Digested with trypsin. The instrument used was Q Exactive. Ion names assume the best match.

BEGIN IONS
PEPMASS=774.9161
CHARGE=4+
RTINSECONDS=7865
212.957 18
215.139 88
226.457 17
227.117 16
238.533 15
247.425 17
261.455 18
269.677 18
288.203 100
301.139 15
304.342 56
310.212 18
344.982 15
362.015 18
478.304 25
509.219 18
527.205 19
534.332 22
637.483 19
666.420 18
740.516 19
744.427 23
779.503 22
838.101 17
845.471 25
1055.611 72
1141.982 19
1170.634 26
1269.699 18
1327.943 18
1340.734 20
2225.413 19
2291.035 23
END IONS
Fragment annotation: 215.139 a2; 288.203 y2; 310.212 int(IPV); 534.332 b5-H2O; 744.427 y6; 845.471 y7; 1055.611 y9; 1170.634 y10; 1269.699 y11; 1340.734 y12
Possible peptides:
1. EIPVISVVAIMGTTEESAVDPLTEVLN(deam)IR - fairly confident, 90%
Elemental formula: C136H230N32O47S | Calculated mass: 3095.6312 Da | Error: +1.3 ppm | Share of listed intensity explained: 47% | Bonds covered: 7 of 28 | Precursor neutral mass: 3095.635 Da